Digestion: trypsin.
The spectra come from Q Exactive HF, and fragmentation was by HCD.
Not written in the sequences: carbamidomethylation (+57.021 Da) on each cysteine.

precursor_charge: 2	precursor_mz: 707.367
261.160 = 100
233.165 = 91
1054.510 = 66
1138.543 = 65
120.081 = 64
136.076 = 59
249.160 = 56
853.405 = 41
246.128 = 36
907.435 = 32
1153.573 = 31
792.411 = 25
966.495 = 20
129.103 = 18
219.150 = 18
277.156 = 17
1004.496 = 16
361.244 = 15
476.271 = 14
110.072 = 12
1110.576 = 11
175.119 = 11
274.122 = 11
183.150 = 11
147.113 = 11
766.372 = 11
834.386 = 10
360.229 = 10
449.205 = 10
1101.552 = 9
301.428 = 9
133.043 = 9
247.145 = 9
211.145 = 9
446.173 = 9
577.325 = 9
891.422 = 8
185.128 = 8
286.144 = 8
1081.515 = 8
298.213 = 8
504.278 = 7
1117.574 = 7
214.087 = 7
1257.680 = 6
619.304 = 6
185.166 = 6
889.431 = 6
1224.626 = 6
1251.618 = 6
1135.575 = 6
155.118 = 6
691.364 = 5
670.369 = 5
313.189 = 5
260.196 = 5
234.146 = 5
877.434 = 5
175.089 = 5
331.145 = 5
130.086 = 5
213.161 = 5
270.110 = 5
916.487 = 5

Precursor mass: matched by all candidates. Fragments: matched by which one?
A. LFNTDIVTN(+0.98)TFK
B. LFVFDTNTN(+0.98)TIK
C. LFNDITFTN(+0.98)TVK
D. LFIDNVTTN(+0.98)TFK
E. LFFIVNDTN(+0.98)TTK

Candidate B. Ion matches (b and y): 3 for A, 12 for B, 3 for C, 3 for D and 3 for E.

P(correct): 99%
Identified fragments: 120.081 -> imm. F, 129.103 -> y(1)-H2O, 130.086 -> y(1)-NH3, 147.113 -> y(1), 219.150 -> internal FV-CO, 233.165 -> a(2), 247.145 -> internal FV, 260.196 -> y(2), 261.160 -> b(2), 360.229 -> b(3), 361.244 -> y(3), 476.271 -> y(4), 577.325 -> y(5), 691.364 -> y(6), 792.411 -> y(7), 889.431 -> y(8)-H2O, 907.435 -> y(8), 1054.510 -> y(9), 1135.575 -> y(10)-H2O, 1153.573 -> y(10)